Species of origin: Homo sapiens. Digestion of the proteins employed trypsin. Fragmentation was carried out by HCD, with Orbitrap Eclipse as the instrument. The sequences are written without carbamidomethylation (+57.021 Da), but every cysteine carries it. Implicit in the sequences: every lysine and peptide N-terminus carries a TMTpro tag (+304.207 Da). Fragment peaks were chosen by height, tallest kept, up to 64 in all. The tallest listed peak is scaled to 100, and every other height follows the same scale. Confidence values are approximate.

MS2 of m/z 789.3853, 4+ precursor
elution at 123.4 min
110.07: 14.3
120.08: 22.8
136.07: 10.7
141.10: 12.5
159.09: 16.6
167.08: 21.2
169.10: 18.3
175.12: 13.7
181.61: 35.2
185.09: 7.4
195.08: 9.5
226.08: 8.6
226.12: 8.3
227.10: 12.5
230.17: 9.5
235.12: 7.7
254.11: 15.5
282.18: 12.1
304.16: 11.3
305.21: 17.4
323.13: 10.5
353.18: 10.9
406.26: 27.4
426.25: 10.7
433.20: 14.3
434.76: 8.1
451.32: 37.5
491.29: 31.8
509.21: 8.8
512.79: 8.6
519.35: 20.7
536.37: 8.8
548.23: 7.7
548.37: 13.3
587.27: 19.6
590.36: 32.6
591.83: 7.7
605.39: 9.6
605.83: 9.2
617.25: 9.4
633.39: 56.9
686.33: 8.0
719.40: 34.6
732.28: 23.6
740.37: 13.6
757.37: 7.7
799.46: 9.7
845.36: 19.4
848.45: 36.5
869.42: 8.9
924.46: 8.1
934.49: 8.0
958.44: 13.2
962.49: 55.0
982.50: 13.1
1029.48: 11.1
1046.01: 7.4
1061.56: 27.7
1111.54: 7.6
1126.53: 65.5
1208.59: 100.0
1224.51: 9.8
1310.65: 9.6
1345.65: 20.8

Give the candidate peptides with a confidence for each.
WVEENVPSSVTDVALPALLDS(ph)DEER
How sure: confident

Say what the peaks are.
immonium W	159.09
y(1)	175.12
int ALP	282.18
y(2)	304.16
cleaved tag	305.21
y(3)	433.20
b(1)	491.29
y(4)	548.23
int PSSVTD	587.27
b(2)	590.36
y(5)-H3PO4	617.25
b(3)	719.40
y(6)-H3PO4	732.28
y(7)-H3PO4	845.36
b(4)	848.45
a(5)	934.49
y(8)-H3PO4	958.44
b(5)	962.49
y(9)-H3PO4	1029.48
b(6)	1061.56
y(10)-H3PO4	1126.53
y(10)	1224.51
y(12)-H3PO4	1310.65

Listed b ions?
b1, b2, b3, b4, b5 and b6.